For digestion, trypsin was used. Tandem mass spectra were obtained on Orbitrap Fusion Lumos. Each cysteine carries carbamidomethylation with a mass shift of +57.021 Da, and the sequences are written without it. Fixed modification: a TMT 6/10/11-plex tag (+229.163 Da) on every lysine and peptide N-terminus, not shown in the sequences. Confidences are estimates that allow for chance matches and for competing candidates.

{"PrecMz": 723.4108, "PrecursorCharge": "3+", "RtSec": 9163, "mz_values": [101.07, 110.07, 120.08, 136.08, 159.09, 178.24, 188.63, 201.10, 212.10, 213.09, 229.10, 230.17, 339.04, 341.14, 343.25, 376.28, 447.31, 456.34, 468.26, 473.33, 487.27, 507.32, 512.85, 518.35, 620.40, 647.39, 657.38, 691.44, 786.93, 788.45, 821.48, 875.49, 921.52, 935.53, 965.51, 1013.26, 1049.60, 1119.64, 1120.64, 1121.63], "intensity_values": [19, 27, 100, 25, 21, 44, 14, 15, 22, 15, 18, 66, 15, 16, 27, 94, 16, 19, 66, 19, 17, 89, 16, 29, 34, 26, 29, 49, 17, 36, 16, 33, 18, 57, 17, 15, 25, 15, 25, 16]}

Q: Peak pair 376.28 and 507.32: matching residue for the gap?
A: The peaks are 131.04 apart, matching methionine (M) with residue mass 131.04.

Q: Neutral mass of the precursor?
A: 2167.211 Da. Working: subtract the proton mass 1.00728 from the m/z, then multiply by 3.

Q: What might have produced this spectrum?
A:
  ILM(+15.99)ANFLAQTEALMK	99%

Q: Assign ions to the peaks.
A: [(120.08, "imm F"), (376.28, "y(1)"), (507.32, "y(2)"), (230.17, "cleaved tag"), (935.53, "b(6)"), (691.44, "y(4)"), (788.45, "b(5)"), (620.40, "y(3)"), (343.25, "b(1)"), (101.07, "imm Q"), (456.34, "b(2)"), (921.52, "y(6)"), (1119.64, "b(8)")]

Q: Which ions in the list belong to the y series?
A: y1, y2, y3, y4 and y6.

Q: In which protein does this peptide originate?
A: Glucose-6-phosphate isomerase (GPI, A0ABI7XMM7), residues 504 to 518.